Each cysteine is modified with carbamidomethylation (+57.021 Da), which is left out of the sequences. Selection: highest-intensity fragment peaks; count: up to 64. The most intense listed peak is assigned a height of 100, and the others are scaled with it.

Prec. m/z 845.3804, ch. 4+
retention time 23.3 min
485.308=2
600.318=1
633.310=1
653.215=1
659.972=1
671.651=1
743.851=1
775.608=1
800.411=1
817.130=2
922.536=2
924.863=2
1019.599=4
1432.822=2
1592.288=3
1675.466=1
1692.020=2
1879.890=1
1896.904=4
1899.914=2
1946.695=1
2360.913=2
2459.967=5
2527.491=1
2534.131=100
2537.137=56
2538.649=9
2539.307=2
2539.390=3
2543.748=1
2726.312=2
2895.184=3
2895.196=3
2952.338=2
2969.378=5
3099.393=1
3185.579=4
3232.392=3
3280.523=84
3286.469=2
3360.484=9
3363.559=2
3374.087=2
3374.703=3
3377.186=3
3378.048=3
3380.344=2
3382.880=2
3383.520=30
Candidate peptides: {"S[Phospho]LENETLNKEEDCHS[Phospho]PTSKPPKPDQPLK": "85%"}
Modified residues: phosphorylation on S1 and phosphorylation on S15
Monoisotopic mass: 3377.4888 Da
Share of listed intensity explained: 8%
Bonds covered: 9 of 27
Organism: Homo sapiens
Neutral mass: 3377.492 Da
Order taken from the database: S1-E3, N4-E5, T6-D12, C13-H14, P16-K19, P21-D24, Q25-L27
Peak labels:
y4	485.308
b5	653.215
y14++	800.411
y8	922.536
b15-H3PO4++	924.863
y9	1019.599
y13	1432.822
y16-NH3	1879.890
y16	1896.904
b15	1946.695
y23	2726.312
y25-NH3	2952.338
y25	2969.378
b27	3232.392

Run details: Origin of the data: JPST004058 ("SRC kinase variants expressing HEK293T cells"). This one is from Homo sapiens. Recorded for this sample: strain: HEK293T; material: cell lysate; extract: TiO2 phosphopeptide enrichment; genotype: GFP only (control). Protein digestion was performed with trypsin.